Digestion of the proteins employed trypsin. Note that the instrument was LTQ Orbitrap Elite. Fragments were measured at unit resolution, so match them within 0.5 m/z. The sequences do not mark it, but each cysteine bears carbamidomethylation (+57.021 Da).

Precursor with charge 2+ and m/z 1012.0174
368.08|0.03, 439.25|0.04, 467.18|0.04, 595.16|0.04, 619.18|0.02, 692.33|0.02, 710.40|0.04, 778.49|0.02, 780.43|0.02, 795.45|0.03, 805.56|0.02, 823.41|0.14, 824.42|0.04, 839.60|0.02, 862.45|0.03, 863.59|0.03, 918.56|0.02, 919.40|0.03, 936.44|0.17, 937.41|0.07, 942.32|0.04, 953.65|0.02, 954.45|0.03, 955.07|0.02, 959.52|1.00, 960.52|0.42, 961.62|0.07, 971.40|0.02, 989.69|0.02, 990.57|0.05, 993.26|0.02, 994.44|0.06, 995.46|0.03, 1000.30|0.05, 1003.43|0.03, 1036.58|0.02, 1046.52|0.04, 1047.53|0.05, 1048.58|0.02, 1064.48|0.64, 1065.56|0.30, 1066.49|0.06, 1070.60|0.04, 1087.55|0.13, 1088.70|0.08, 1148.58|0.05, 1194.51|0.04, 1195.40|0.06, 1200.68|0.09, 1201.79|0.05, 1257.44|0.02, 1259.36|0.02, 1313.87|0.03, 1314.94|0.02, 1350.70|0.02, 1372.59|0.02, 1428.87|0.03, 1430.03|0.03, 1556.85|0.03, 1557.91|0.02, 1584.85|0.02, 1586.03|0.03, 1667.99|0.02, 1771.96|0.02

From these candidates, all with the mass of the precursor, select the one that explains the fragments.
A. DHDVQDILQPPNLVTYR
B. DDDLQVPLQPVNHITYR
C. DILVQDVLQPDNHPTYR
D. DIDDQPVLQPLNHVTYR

Answer: A
b and y ions matched to peaks: 19 for A, 4 for B, 4 for C and 3 for D.

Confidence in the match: firm, 99%
Interpreted peaks: 439.25 -> y3, 862.45 -> y7, 959.52 -> y8, 1087.55 -> y9, 1200.68 -> y10, 1313.87 -> y11, 1428.87 -> y12, 954.45 -> y16²⁺, 368.08 -> b3, 467.18 -> b4, 595.16 -> b5, 710.40 -> b6, 823.41 -> b7, 936.44 -> b8, 1064.48 -> b9, 1372.59 -> b12, 1584.85 -> b14, 1070.60 -> y9-NH3, 692.33 -> b6-H2O, 918.56 -> b8-H2O, 919.40 -> b8-NH3, 1046.52 -> b9-H2O, 1047.53 -> b9-NH3, 795.45 -> a7, 824.42 -> b7 iso1, 937.41 -> b8 iso1, 960.52 -> y8 iso1, 1048.58 -> b9-NH3 iso1, 1065.56 -> b9 iso1, 1088.70 -> y9 iso1, 1201.79 -> y10 iso1, 1314.94 -> y11 iso1, 1430.03 -> y12 iso1, 1586.03 -> b14 iso1